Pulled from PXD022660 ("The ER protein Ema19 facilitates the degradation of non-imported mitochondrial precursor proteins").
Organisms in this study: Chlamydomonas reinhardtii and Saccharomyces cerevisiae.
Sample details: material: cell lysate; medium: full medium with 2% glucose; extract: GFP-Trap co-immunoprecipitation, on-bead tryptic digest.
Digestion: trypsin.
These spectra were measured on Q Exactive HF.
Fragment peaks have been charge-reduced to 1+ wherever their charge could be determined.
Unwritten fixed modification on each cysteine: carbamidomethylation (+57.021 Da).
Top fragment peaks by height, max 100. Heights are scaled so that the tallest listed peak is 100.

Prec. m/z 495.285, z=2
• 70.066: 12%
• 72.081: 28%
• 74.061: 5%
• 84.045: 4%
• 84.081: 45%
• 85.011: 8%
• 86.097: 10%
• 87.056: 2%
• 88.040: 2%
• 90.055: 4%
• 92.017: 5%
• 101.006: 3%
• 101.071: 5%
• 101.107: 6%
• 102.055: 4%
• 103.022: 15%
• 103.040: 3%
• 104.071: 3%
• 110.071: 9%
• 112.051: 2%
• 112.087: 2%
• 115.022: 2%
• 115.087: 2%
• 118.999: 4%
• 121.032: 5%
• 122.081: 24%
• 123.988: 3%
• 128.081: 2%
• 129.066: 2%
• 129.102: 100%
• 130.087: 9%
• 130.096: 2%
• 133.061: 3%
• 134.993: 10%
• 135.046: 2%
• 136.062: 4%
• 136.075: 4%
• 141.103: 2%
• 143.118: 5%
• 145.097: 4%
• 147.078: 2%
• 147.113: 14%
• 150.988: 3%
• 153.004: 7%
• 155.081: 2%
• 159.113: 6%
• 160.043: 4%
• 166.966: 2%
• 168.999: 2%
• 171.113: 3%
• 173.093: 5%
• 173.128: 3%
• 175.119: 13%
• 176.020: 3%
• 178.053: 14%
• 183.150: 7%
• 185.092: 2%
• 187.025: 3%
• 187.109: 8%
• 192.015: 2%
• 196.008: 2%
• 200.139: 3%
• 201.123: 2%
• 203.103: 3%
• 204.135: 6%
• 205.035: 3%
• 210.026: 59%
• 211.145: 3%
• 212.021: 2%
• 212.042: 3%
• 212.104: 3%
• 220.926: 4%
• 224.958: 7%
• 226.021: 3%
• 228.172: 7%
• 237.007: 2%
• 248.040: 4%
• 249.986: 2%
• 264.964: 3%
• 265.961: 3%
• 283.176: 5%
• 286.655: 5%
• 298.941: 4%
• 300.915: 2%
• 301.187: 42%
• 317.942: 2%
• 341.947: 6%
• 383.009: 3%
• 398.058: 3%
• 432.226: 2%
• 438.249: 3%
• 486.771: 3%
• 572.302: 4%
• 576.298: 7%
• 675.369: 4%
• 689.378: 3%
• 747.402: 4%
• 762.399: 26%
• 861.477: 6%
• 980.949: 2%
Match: KVSVSSTPGK [0.99]
Mods: none; Formula: C42H76N12O15; Monoisotopic mass: 988.5553 Da; Intensity explained: 47%; Cleavages seen: 7 of 9; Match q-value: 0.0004; Protein match: Large subunit GTPase 1 (LSG1, P53145); Protein's organism: Saccharomyces cerevisiae; Neutral mass: 988.555 Da
Ions assigned: 147.113 (y1), 204.135 (y2), 301.187 (y3), 576.298 (y6), 675.369 (y7), 762.399 (y8), 861.477 (y9), 228.172 (b2), 689.378 (b7), 129.102 (y1-H2O), 130.087 (y1-NH3), 187.109 (y2-NH3), 283.176 (y3-H2O), 211.145 (b2-NH3), 101.107 (a1), 486.771 (precursor-NH3++), 70.066 (P immonium), 72.081 (V immonium), 74.061 (T immonium), 84.081 (K-NH3 immonium)